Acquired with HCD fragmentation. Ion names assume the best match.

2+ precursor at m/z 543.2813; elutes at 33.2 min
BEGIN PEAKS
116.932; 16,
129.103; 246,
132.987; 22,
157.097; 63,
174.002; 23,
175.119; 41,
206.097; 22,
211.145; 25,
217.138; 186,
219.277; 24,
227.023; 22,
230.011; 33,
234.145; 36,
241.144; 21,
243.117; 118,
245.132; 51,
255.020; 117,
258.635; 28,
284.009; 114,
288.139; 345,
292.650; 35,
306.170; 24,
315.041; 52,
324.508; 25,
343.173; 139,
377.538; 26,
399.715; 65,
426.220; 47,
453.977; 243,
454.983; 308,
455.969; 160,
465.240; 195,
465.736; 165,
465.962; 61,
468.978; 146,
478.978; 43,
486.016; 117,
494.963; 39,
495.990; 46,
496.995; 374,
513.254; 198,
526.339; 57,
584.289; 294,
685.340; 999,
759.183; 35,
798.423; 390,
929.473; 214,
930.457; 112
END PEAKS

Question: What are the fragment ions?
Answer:
175.12,y_1
426.22,y_3
513.25,y_4
584.29,y_5
292.65,y_5²⁺
685.34,y_6
343.17,y_6²⁺
798.42,y_7
399.72,y_7²⁺
929.47,y_8
465.24,y_8²⁺
157.10,b_2
288.14,b_3
129.10,a_2
217.14,internal-MI-CO
245.13,internal-MI

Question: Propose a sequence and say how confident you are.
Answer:
* GVMITASHNR: 99%

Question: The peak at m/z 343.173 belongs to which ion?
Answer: Identity of m/z 343.173: y_6²⁺ - the last 6 residues (TASHNR), charge 2+.

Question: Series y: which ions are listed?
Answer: y1, y3, y4, y5, y6, y7 and y8.

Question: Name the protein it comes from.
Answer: Glucose 1,6-bisphosphate synthase (PGM2L1, Q6PCE3), residues 169 to 178.

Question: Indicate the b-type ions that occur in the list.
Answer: b2 and b3.